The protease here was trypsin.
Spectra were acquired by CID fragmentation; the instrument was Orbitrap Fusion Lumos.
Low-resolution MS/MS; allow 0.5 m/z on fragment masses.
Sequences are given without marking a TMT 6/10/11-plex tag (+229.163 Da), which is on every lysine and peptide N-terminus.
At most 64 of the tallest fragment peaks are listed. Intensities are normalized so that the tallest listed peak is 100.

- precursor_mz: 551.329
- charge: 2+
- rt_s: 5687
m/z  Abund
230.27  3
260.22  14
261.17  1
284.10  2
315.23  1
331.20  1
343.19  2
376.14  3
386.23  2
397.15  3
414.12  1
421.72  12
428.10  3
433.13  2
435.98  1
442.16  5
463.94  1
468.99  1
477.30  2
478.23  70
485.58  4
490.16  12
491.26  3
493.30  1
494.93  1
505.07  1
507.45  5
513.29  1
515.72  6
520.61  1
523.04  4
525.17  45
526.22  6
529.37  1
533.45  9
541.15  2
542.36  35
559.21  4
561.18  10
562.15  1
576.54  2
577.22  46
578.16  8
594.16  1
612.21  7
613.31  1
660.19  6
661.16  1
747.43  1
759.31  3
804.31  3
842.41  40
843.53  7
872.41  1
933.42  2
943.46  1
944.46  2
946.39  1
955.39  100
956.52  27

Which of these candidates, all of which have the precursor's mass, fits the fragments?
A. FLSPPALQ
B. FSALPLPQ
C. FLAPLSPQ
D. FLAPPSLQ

A fits best.

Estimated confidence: almost certain
Ions assigned:
260.22 → y2
428.10 → y4
490.16 → b2
491.26 → b2 13C
525.17 → y5
526.22 → y5 13C
542.36 → precursor-H2O++
559.21 → b3-H2O
577.22 → b3
578.16 → b3 13C
612.21 → y6
613.31 → y6 13C
842.41 → b6
843.53 → b6 13C
955.39 → b7
956.52 → b7 13C